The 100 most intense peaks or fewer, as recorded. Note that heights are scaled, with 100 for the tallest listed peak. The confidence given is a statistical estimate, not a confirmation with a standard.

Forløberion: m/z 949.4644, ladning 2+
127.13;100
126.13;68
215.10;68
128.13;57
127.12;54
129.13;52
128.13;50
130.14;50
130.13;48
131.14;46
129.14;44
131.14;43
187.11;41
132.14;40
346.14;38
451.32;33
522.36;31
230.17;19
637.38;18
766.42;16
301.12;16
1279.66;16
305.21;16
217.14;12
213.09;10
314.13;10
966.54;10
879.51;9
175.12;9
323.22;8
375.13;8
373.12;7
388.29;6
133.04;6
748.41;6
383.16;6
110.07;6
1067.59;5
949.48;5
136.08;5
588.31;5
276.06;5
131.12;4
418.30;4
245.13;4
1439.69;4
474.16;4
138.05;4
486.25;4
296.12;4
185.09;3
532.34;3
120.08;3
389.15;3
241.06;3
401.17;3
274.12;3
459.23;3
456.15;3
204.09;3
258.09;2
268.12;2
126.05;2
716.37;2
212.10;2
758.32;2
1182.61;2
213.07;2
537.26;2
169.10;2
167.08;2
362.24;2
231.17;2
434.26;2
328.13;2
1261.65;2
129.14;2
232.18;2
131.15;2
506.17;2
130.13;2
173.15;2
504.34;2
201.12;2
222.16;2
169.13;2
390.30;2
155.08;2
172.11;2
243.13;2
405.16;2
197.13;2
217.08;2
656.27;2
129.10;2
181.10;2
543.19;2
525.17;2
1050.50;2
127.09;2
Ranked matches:
* DVMIC(+57.02)PDTSLEDAK(+304.21) [near certain]
Calculated mass: 1896.9134 Da; Precursor error: +0.5 ppm; Cleavages seen: 12 of 13; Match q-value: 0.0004; From protein: Parkinson disease protein 7 homolog (Park7, Q99LX0); Taxon: Mus musculus; Order not shown by the fragments: D1-V2
Fragment ions:
451.32	y1
522.36	y2
637.38	y3
766.42	y4
879.51	y5
966.54	y6
1067.59	y7
1182.61	y8
1279.66	y9
1439.69	y10
215.10	b2
346.14	b3
459.23	b4
504.34	y2-H2O
748.41	y4-H2O
1261.65	y9-H2O
328.13	b3-H2O
187.11	a2
185.09	internal-PD-CO
201.12	internal-SL
213.09	internal-PD
217.08	internal-DT
217.14	internal-MI-CO
243.13	internal-LE
245.13	internal-MI
258.09	internal-C(+57.02)P
274.12	internal-IC(+57.02)
296.12	internal-PDT-H2O
314.13	internal-PDT
373.12	internal-C(+57.02)PD
401.17	internal-PDTS
405.16	internal-MIC(+57.02)
474.16	internal-C(+57.02)PDT
133.04	C(cam) immonium
305.21	tag ion
126.13	tag reporter
127.12	tag reporter
127.13	tag reporter
128.13	tag reporter
128.13	tag reporter
129.13	tag reporter
129.14	tag reporter
129.14	tag reporter
130.13	tag reporter
130.13	tag reporter
130.14	tag reporter
131.14	tag reporter
131.14	tag reporter
131.15	tag reporter
132.14	tag reporter

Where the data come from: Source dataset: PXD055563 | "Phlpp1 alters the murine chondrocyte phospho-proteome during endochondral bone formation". The sample was obtained from Mus musculus. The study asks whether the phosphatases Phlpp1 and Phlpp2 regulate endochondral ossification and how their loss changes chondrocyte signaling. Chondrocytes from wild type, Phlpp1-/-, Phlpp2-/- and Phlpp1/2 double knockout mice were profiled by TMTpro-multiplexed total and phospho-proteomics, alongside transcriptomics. Recorded for this sample: material: chondrocytes; extract: total protein (unenriched); fraction: 09. The digestion used trypsin. Which instrument? Orbitrap Fusion Lumos.